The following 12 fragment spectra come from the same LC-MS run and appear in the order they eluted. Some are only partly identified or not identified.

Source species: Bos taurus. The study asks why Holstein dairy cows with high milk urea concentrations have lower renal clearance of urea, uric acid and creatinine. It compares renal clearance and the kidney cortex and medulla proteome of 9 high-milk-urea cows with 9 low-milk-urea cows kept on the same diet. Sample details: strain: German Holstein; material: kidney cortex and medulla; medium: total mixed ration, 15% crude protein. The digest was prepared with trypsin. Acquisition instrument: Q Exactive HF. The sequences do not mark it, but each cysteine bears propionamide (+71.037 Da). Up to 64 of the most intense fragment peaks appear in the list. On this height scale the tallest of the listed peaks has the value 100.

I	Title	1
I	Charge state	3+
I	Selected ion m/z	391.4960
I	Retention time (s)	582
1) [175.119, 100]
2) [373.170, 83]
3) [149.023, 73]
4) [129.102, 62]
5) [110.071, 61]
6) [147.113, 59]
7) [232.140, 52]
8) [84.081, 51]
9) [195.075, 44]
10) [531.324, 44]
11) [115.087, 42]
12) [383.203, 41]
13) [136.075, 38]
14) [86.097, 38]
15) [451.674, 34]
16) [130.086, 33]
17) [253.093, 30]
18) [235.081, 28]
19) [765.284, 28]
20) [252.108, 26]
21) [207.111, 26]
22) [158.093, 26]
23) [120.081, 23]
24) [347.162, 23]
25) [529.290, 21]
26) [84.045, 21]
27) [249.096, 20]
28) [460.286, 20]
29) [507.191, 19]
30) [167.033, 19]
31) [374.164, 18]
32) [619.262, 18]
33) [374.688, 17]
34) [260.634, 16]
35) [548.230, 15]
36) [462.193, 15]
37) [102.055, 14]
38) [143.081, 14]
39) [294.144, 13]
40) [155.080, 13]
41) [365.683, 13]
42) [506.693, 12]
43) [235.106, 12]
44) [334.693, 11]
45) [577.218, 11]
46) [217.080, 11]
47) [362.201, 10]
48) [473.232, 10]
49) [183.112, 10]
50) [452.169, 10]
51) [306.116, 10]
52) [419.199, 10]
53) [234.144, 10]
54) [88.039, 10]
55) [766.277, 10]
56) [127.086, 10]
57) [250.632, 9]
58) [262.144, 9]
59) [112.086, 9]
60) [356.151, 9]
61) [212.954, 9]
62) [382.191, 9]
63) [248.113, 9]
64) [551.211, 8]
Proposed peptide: AAQHGMDDDGR (prob. 99%)
Marked peaks:
y1 175.119
y2 232.140
y4 462.193
y5 577.218
y7 765.284
y8^2 451.674
b2 143.081
b7^2 356.151
y1-NH3 158.093
y9-H2O^2 506.693
y9-NH3^2 507.191
a2 115.087
Imm-Q-NH3 84.045
Imm-D 88.039
Imm-H 110.071
Imm-R-NH3 112.086

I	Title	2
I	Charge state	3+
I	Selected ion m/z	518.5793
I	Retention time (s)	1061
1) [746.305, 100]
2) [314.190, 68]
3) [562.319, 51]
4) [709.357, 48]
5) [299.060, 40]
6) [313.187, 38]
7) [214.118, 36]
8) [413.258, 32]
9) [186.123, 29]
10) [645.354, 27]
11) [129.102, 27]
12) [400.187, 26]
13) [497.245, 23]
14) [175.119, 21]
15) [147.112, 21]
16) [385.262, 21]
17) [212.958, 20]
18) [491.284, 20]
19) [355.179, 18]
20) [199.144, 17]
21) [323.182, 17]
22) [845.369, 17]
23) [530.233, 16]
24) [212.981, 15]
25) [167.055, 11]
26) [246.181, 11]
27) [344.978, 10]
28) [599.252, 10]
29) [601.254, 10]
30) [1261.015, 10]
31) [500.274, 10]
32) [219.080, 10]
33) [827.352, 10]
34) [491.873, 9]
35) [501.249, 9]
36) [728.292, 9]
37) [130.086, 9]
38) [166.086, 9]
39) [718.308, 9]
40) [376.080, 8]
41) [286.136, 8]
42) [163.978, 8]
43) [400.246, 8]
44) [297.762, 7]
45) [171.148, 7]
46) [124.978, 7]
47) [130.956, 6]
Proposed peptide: SGGRGDSEVM(ox)ASSAVK (prob. 90%)
Marked peaks:
y1 147.112
y2 246.181
y5 491.284
y6 562.319
y7 709.357
y7^2 355.179
b6 530.233
b8 746.305
b9 845.369
y1-H2O 129.102
y1-NH3 130.086
y7-CH4SO 645.354
y7-CH4SO^2 323.182
b7-H2O 599.252
b8-H2O 728.292
b9-H2O 827.352
a8 718.308
precursor-CH4SO^3 497.245

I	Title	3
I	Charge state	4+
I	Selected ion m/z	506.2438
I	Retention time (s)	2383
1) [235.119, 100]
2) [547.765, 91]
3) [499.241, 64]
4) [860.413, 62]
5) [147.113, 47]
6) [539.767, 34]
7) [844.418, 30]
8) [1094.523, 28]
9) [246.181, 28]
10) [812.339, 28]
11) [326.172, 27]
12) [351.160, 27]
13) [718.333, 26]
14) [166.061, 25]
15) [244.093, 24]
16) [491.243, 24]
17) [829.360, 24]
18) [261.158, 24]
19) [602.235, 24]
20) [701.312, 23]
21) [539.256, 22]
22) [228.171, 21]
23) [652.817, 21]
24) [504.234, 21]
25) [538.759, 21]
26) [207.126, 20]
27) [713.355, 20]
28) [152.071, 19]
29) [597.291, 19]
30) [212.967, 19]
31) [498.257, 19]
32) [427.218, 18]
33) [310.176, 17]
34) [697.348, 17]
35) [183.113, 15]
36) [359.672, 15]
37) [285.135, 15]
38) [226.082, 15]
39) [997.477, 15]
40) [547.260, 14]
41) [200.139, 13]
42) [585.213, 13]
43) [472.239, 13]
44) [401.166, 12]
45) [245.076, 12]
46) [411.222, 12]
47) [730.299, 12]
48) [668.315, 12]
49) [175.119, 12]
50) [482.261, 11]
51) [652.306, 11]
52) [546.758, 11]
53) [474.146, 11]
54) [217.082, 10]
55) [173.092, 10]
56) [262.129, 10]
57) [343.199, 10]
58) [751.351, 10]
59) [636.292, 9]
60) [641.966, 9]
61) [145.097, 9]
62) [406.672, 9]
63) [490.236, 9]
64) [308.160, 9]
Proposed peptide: VKDENDQVPH(ox)FSQATYK (prob. 60%) or VKDENDQVP(ox)HFSQATYK (prob. 5%)
The site of the modification is ambiguous.
Marked peaks (top candidate):
y1 147.113
y2 310.176
y3 411.222
y4 482.261
y6 697.348
y7 844.418
y8 997.477
y8^2 499.241
y9 1094.523
y9^2 547.765
b2 228.171
b3 343.199
b4 472.239
b6 701.312
b6^2 351.160
b7 829.360
y8-H2O^2 490.236
y9-H2O^2 538.759
y9-NH3^2 539.256
y11-NH3^2 652.817
b3-NH3 326.172
b5-NH3^2 285.135
b7-NH3 812.339
b7-NH3^2 406.672
internal-AT-CO 145.097
internal-AT 173.092
internal-DE-CO 217.082
internal-EN-H2O 226.082
internal-EN 244.093
internal-DE 245.076
internal-DEND 474.146

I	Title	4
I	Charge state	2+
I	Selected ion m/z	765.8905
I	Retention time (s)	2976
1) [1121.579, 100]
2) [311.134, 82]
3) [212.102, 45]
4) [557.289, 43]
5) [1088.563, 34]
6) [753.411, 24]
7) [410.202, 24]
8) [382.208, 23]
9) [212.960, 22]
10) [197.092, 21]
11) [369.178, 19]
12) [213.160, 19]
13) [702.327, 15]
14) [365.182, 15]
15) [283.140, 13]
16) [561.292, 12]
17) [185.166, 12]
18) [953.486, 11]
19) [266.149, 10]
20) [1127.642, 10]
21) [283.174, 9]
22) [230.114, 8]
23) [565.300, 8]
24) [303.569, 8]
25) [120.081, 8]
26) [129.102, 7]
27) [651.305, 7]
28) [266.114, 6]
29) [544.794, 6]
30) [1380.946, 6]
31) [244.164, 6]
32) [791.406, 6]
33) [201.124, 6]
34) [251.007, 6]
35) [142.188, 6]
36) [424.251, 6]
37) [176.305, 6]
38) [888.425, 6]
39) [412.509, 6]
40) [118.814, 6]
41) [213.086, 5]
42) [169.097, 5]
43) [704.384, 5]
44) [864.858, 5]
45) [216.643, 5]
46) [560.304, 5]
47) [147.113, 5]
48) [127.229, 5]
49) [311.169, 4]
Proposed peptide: (fo)-APNVPAAEPVPESPK (prob. 85%)
Marked peaks:
y1 147.113
y2 244.164
y5 557.289
y7 753.411
y9 953.486
y11 1121.579
y11^2 561.292
b2 197.092
b3 311.134
b4 410.202
y1-H2O 129.102
a2 169.097
a3 283.140
a4 382.208
internal-PN 212.102
internal-PNV 311.169
internal-PAAE 369.178
internal-PAAEPV 565.300

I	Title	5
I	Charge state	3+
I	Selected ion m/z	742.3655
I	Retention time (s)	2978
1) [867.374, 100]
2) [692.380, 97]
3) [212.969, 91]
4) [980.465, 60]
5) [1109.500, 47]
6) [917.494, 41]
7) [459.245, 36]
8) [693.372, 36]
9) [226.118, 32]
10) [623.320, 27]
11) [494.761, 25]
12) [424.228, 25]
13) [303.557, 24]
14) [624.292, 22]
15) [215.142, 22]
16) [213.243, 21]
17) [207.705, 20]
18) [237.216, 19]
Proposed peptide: LQEHLAPQAQEIDQSNEFK (prob. 90%)
Marked peaks:
y5 624.292
y7 867.374
y8 980.465
y9 1109.500
b6 692.380
b8 917.494
b8^2 459.245
b9^2 494.761
b11^2 623.320
internal-PQ 226.118

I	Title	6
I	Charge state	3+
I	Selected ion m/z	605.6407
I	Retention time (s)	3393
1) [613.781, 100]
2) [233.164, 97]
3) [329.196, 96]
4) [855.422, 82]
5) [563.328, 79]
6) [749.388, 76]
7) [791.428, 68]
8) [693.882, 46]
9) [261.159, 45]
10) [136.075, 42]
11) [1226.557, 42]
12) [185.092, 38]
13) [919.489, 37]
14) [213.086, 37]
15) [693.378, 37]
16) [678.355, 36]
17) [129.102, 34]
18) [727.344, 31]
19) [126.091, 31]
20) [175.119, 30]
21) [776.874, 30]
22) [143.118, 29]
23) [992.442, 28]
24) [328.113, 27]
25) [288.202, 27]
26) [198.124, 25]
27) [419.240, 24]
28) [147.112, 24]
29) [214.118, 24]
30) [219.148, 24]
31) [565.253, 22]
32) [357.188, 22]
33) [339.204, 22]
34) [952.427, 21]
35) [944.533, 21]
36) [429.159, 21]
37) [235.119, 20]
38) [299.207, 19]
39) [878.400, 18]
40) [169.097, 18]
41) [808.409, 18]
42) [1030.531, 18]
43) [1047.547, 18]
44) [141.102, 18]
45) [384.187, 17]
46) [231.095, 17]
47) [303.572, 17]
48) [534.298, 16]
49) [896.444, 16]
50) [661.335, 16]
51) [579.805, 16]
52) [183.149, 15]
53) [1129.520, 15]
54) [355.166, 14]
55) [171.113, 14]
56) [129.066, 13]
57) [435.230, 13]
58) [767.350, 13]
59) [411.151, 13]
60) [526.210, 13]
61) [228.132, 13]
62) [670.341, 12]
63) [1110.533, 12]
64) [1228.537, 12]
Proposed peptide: DPDTPLQQGIADYRPK picked at isotope +1 (prob. 99%)
Marked peaks:
y1 147.112
y4 563.328
y5 678.355
y6 749.388
y8 919.489
y9 1047.547
y12^2 693.378
b2 213.086
b3 328.113
b4 429.159
b5 526.210
b7 767.350
b9 952.427
y1-H2O 129.102
y5-NH3 661.335
y9-NH3 1030.531
y10-NH3^2 579.805
b4-H2O 411.151
b14-H2O^2 776.874
a2 185.092
Imm-Y 136.075
y12^2 M+1 693.882

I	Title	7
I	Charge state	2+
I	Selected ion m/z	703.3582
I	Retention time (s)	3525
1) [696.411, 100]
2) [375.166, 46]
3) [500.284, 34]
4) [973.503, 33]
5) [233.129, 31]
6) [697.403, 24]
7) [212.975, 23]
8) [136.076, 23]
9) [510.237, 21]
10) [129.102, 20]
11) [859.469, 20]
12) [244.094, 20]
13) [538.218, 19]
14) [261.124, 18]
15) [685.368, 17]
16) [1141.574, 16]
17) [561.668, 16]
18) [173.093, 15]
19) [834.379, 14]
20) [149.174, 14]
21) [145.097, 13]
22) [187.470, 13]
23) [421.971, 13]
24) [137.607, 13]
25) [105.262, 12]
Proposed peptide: ATPYNYPVPLRD (prob. 90%)
Marked peaks:
y4 500.284
y6 696.411
y7 859.469
y8 973.503
b2 173.093
a2 145.097
internal-PY-CO 233.129
internal-PY 261.124
internal-PYN 375.166
Imm-Y 136.076

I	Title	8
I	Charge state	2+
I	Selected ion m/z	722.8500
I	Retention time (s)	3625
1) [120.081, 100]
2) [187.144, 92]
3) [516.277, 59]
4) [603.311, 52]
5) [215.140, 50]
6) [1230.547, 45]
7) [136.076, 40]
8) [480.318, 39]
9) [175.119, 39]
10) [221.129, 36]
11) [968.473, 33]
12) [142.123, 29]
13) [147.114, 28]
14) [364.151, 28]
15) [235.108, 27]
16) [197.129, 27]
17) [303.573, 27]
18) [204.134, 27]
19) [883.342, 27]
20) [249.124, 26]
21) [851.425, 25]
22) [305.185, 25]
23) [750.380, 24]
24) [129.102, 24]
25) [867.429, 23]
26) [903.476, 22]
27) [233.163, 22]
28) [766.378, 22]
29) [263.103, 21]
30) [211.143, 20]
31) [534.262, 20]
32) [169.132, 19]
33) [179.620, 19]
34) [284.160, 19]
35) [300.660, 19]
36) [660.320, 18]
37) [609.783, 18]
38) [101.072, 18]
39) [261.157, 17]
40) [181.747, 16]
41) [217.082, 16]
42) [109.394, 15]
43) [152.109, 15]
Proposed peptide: unidentified

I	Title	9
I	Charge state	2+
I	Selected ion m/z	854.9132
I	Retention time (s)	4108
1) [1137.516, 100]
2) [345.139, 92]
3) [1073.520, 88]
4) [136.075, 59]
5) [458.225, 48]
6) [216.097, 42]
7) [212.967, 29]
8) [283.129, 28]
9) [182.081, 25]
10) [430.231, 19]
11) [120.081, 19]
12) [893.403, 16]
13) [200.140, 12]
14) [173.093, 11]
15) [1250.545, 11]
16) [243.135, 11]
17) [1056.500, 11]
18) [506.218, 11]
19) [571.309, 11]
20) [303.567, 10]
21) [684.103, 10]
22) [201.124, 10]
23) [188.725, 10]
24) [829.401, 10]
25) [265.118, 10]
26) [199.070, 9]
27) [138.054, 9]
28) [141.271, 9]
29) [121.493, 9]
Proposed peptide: SQEIIPFPNTQM(ox)MR picked at isotope +1 (prob. 45%) or SQEIIPFPNTQMM(ox)R picked at isotope +1 (prob. 40%)
The site of the modification is ambiguous.
Marked peaks (top candidate):
y7 893.403
y9 1137.516
b2 216.097
b3 345.139
b4 458.225
b5 571.309
y7-CH4SO 829.401
y9-CH4SO 1073.520
b2-NH3 199.070
a4 430.231
internal-EI 243.135
Imm-F 120.081

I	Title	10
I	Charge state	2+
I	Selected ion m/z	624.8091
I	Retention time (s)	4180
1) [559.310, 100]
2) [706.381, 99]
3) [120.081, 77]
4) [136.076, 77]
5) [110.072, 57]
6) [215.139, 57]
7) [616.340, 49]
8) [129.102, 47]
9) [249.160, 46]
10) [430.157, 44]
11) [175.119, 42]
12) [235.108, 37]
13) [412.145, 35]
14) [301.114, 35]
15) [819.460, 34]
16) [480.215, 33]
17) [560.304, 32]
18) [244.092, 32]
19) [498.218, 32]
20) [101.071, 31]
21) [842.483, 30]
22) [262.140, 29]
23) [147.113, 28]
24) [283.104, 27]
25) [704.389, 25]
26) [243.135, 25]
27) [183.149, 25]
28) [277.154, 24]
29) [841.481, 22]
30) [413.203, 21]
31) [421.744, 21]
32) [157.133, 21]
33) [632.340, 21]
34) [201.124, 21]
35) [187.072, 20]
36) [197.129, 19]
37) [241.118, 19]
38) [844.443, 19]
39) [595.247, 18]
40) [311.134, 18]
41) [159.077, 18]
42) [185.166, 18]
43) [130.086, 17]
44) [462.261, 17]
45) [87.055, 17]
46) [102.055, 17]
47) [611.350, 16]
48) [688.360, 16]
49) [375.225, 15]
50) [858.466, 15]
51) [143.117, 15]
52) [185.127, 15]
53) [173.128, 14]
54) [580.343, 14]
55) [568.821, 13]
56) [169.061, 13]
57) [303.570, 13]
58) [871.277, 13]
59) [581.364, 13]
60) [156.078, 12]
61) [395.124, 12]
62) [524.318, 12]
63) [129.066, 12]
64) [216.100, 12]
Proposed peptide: (fo)-ASNEIFPSLDK (prob. 85%)
Marked peaks:
y1 147.113
y2 262.140
y3 375.225
y4 462.261
y5 559.310
y6 706.381
y7 819.460
b2 187.072
b3 301.114
b4 430.157
y1-H2O 129.102
y1-NH3 130.086
y6-H2O 688.360
b2-H2O 169.061
b3-H2O 283.104
b4-H2O 412.145
a2 159.077
internal-PSLD 413.203
Imm-N 87.055
Imm-E 102.055
Imm-F 120.081

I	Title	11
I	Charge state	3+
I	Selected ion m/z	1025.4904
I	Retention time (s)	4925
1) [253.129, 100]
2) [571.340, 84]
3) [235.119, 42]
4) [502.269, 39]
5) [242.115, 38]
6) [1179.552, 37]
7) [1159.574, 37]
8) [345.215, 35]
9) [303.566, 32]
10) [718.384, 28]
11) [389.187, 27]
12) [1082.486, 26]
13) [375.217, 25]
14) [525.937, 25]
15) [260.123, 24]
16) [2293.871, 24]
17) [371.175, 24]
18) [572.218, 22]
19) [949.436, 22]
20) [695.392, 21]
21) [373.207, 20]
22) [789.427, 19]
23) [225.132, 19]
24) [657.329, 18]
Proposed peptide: CTLLLPEGTGGAFSIDSEEYEAM(ox)PVEVK picked at isotope +2 (prob. 60%)
Marked peaks:
y3 375.217
y5 571.340
y6 718.384
y7 789.427
b3 389.187
b4 502.269
b3-H2O 371.175

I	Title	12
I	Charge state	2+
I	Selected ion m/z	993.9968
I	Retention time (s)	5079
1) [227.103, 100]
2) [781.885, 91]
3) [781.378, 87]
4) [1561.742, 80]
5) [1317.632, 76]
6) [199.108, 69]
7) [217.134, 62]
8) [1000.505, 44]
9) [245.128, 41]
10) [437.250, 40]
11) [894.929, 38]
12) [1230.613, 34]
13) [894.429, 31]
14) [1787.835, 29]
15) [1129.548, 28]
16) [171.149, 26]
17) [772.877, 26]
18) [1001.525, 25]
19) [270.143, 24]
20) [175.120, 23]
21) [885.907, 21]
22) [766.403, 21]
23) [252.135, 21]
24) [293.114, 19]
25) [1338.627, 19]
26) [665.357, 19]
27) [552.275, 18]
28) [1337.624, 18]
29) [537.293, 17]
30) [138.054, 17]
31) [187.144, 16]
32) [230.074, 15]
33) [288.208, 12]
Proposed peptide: VVPEPFSTESFTLDVYR picked at isotope +1 (prob. 99%)
Marked peaks:
y1 175.120
y3 437.250
y4 552.275
y5 665.357
y6 766.403
y8 1000.505
y9 1129.548
y10 1230.613
y11 1317.632
y13 1561.742
y13^2 781.378
y15 1787.835
y15^2 894.429
y13-NH3^2 772.877
y15-NH3^2 885.907
a2 171.149
internal-PE-CO 199.108
internal-PF-CO 217.134
internal-PE 227.103
internal-PF 245.128
y13^2 M+1 781.885
y15^2 M+1 894.929